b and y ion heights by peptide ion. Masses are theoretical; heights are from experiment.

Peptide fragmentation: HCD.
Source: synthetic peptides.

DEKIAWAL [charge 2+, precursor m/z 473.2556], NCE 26
add_peak(132.102, 100) y1; add_peak(203.139, 40) y2; add_peak(245.077, 21) b2
add_peak(372.190, 9) b6++; add_peak(389.218, 6) y3; add_peak(407.708, 12) b7++
add_peak(486.256, 10) b4; add_peak(557.293, 19) b5; add_peak(701.434, 19) y6
add_peak(743.372, 40) b6; add_peak(814.409, 58) b7

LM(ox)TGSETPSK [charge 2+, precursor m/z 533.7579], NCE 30
add_peak(147.113, 6) y1; add_peak(234.145, 4) y2; add_peak(261.127, 32) b2
add_peak(331.198, 37) y3; add_peak(362.174, 6) b3; add_peak(432.245, 12) y4
add_peak(477.216, 8) y9++; add_peak(561.288, 3) y5; add_peak(648.320, 8) y6
add_peak(705.341, 25) y7; add_peak(806.389, 100) y8; add_peak(953.424, 11) y9

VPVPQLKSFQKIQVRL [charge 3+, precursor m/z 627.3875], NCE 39
add_peak(132.102, 15) y1; add_peak(197.128, 100) b2; add_peak(288.203, 16) y2
add_peak(296.197, 6) b3; add_peak(378.758, 2) y6++; add_peak(387.271, 7) y3
add_peak(515.330, 34) y4; add_peak(516.322, 7) y8++; add_peak(521.308, 2) b5
add_peak(559.838, 7) y9++; add_peak(623.885, 12) y10++; add_peak(628.414, 30) y5
add_peak(680.427, 13) y11++; add_peak(744.456, 7) y12++; add_peak(756.509, 21) y6
add_peak(792.983, 43) y13++; add_peak(842.517, 4) y14++; add_peak(884.568, 16) y7
add_peak(1031.636, 16) y8; add_peak(1118.668, 49) y9; add_peak(1246.763, 26) y10
add_peak(1359.847, 17) y11; add_peak(1487.906, 2) y12; add_peak(1584.958, 3) y13

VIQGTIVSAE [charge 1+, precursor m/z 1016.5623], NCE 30
add_peak(148.060, 7) y1; add_peak(213.160, 34) b2; add_peak(341.218, 43) b3
add_peak(398.240, 24) b4; add_peak(405.198, 10) y4; add_peak(499.287, 100) b5
add_peak(612.372, 43) b6; add_peak(711.440, 11) b7

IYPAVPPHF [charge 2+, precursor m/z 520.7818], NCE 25
add_peak(166.086, 3) y1; add_peak(277.155, 10) b2; add_peak(303.145, 1) y2
add_peak(382.708, 100) y7++; add_peak(464.240, 5) y8++; add_peak(497.251, 24) y4
add_peak(596.319, 6) y5; add_peak(667.356, 3) y6; add_peak(764.409, 30) y7

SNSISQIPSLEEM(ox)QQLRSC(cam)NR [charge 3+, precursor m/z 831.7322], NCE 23
add_peak(202.082, 6) b2; add_peak(289.114, 8) b3; add_peak(402.198, 5) b4
add_peak(489.230, 3) b5; add_peak(617.289, 3) b6; add_peak(730.373, 11) b7
add_peak(882.412, 100) y14++; add_peak(938.954, 17) y15++; add_peak(1002.983, 13) y16++
add_peak(1046.499, 51) y17++; add_peak(1103.041, 8) y18++; add_peak(1146.557, 8) y19++